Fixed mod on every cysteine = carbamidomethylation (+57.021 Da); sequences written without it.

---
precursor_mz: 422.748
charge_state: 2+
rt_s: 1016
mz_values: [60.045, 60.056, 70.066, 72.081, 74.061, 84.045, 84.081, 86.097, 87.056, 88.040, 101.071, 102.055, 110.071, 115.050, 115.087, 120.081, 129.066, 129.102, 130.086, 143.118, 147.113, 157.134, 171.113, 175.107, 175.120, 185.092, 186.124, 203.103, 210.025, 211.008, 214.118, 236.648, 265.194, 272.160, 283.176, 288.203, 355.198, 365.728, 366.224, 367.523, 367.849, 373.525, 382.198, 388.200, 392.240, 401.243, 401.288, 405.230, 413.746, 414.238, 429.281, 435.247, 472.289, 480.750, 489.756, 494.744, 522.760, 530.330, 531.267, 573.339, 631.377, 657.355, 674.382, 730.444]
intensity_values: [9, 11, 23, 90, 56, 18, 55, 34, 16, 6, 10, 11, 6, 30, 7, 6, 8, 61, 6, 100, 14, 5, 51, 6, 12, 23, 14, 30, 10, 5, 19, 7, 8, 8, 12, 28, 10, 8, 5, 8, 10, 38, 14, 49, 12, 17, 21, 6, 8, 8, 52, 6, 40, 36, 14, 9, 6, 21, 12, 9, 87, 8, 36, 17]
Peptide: NVTEILR [50%] or NVTELLR [50%]
The I/L forms fit the peaks equally well.
Neutral mass: 843.481 Da
Peak annotations for the first candidate: 72.081 = Imm-V; 74.061 = Imm-T; 84.045 = Imm-E-H2O; 86.097 = Imm-L/I; 87.056 = a1; 102.055 = Imm-E; 175.120 = y1; 186.124 = a2; 214.118 = b2; 288.203 = y2; 365.728 = y6^2; 401.288 = y3; 413.746 = p-H2O^2; 414.238 = p-NH3^2; 530.330 = y4; 631.377 = y5; 730.444 = y6

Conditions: The sample comes from Homo sapiens. Conditions of this sample: strain: HEK-293T; material: cells. Enzymatic digestion was performed using trypsin. MS2 spectra: HCD, acquired on Q Exactive.